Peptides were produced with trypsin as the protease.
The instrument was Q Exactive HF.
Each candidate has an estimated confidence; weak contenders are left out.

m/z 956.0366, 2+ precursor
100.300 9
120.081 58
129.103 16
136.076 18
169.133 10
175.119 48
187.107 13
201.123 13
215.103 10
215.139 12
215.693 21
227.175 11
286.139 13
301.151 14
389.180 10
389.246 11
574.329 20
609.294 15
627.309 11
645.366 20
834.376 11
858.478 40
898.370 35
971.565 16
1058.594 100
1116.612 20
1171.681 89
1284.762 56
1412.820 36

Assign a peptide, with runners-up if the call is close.
LGVNDGALLSLNVAGQTLR
Assignment confidence: firm

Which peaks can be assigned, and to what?
175.119 (y1), 201.123 (int. LS), 215.139 (int. TL), 227.175 (int. LL), 389.246 (y3), 574.329 (y5), 609.294 (b7-H2O), 627.309 (b7), 645.366 (y6), 858.478 (y8), 971.565 (y9), 1058.594 (y10), 1171.681 (y11), 1284.762 (y12), 1412.820 (y14)

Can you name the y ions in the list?
y1, y3, y5, y6, y8, y9, y10, y11, y12 and y14.

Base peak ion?
m/z 1058.594 is y10: the last 10 residues (SLNVAGQTLR), charge 1+.

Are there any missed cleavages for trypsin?
Zero.

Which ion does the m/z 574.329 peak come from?
The ion y5 gives the peak at m/z 574.329; it corresponds to the last 5 residues (GQTLR), charge 1+.